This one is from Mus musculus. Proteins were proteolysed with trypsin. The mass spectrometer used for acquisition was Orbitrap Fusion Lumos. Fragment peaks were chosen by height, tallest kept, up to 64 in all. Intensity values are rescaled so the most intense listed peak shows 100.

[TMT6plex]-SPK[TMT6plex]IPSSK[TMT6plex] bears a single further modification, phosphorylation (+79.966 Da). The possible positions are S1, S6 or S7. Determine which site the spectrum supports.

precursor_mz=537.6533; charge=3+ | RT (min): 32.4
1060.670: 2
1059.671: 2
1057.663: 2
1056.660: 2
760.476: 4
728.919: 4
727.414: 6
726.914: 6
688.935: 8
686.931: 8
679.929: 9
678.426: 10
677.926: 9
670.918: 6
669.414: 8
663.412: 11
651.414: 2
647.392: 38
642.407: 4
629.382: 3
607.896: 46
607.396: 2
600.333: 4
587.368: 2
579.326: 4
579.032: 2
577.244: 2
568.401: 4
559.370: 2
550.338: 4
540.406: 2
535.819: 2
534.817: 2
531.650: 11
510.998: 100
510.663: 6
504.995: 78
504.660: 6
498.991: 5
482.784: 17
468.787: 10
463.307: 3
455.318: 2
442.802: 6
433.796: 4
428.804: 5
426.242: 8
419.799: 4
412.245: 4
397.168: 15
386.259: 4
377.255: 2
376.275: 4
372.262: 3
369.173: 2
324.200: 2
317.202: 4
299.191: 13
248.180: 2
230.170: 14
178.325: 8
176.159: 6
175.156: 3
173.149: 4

The modification is assigned to S1: [TMT6plex]-S[Phospho]PK[TMT6plex]IPSSK[TMT6plex]. The observation of b4^2 at 482.784, y7^2 at 607.896 and y4 at 647.392 is consistent with S1 and inconsistent with S6. Placement on S1 fits b4^2 at 482.784, y7^2 at 607.896 and y4 at 647.392; placement on S7 does not.

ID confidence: confident
Peak annotations:
ion	m/z
intact tag	230.170
y4^2	324.200
a1	369.173
y1	376.275
b3-98^2	377.255
b1	397.168
b3^2	426.242
b4-98^2	433.796
internal PK[TMT6plex]	455.318
y2	463.307
b4^2	482.784
precursor-98^3	504.995
precursor-18^3	531.650
y3	550.338
y6^2	559.370
internal PK[TMT6plex]I	568.401
y7^2	607.896
y4-18	629.382
y4	647.392
y5	760.476